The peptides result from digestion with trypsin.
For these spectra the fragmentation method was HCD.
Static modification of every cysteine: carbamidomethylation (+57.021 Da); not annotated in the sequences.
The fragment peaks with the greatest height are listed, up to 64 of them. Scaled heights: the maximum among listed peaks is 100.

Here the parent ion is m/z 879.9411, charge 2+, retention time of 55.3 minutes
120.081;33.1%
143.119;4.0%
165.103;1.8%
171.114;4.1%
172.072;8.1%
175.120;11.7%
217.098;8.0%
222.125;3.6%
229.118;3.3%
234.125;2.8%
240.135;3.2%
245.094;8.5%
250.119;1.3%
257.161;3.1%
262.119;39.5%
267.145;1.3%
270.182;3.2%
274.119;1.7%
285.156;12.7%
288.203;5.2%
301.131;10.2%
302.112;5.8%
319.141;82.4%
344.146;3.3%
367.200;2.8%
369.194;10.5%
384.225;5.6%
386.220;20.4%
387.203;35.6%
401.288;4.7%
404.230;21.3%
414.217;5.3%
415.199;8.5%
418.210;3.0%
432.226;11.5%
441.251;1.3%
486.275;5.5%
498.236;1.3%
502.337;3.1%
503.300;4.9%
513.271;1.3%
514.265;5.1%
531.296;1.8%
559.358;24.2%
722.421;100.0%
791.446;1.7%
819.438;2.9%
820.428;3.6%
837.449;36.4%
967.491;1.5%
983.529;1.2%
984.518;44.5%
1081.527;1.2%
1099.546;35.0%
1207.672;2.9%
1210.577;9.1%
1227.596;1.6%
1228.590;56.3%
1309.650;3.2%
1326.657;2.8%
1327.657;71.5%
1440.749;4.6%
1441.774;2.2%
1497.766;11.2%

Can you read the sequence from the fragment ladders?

In neutral form, the 2+ precursor at m/z 879.9411 has a mass of 1757.868 Da.

Reading the y ions from the C-terminus, with water plus a proton (19.018) as the start:
y1 175.120: +156.102 = R
y2 288.203: +113.083 = L/I
y3 401.288: +113.085 = L/I
y4 502.337: +101.049 = T
y5 559.358: +57.021 = G
y6 722.421: +163.063 = Y
y7 837.449: +115.028 = tentatively D
y8 984.518: +147.069 = F
y9 1099.546: +115.028 = D
y10 1228.590: +129.044 = E
y11 1327.657: +99.067 = V
y12 1440.749: +113.092 = L/I
y13 1497.766: +57.017 = G
From the final y ion to the full peptide (MH+): 261.11 = a gap that may be F + N (this step gives no order)

Series: b; read from: N-terminus; start: a proton (1.007):
b2 262.119: +261.112 = a gap that may be F + N (this step gives no order)
b3 319.141: +57.022 = G
b4 432.226: +113.085 = L/I
b5 531.296: +99.070 = V

These steps get as far as [261.112 Da]GLVEDF[115.028 Da]YGTLLR, leaving the gaps open. Mass does not tell L from I, so L stands for either.

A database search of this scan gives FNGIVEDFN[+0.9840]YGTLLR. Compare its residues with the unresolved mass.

- FN: calculated 261.111, observed 261.112
- N[+0.9840]: calculated 115.027, observed 115.028
The peptide's calculated mass is 1757.862 Da.

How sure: 0.99
Ion assignments: immonium F (120.081), internal-GI-CO (143.119), internal-GI (171.114), internal-NG (172.072), y1 (175.120), internal-VE (229.118), a2 (234.125), b2-NH3 (245.094), b2 (262.119), internal-GIV (270.182), internal-NGI (285.156), y2 (288.203), b3-H2O (301.131), b3-NH3 (302.112), b3 (319.141), internal-VED (344.146), internal-NGIV (384.225), y3 (401.288), a4 (404.230), b4-H2O (414.217), b4-NH3 (415.199), b4 (432.226), y4 (502.337), a5 (503.300), b5-NH3 (514.265), b5 (531.296), y5 (559.358), y6 (722.421), y7-H2O (819.438), y7-NH3 (820.428), y7 (837.449), y8-NH3 (967.491), y8 (984.518), y9-H2O (1081.527), y9 (1099.546), y10-H2O (1210.577), y10 (1228.590), y11-H2O (1309.650), y11 (1327.657), y12 (1440.749), y13 (1497.766)